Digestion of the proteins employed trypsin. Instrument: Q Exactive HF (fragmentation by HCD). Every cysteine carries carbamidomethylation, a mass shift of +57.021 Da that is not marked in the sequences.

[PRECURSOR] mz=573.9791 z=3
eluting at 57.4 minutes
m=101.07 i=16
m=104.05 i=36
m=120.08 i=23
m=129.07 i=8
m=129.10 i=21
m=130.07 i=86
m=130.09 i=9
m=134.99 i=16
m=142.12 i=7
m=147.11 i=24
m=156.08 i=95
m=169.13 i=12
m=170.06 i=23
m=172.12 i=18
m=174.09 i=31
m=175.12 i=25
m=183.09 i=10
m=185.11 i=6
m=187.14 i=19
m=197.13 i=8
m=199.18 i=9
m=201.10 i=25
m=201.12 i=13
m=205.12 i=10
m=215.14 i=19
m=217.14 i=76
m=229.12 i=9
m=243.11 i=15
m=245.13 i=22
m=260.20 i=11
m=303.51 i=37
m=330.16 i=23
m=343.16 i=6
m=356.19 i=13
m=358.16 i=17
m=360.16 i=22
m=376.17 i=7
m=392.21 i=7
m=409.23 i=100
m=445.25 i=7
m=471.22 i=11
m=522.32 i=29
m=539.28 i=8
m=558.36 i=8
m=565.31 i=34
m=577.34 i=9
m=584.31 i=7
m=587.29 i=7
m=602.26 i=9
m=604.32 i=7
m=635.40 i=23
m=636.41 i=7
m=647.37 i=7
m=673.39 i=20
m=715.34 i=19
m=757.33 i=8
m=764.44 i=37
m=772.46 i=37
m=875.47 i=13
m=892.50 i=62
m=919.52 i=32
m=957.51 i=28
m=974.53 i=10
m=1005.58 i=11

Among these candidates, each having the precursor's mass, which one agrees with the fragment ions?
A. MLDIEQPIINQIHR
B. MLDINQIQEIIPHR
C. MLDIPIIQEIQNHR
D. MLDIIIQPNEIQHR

Choose B, MLDINQIQEIIPHR.

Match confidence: secure, 99%
Assignments:
175.12  y1
409.23  y3
205.12  y3 2+
522.32  y4
635.40  y5
764.44  y6
892.50  y7
1005.58  y8
245.13  b2
360.16  b3
587.29  b5
715.34  b6
392.21  y3-NH3
875.47  y7-NH3
217.14  a2
343.16  DIN internal
356.19  INQ internal
471.22  DINQ internal
101.07  Imm-Q
104.05  Imm-M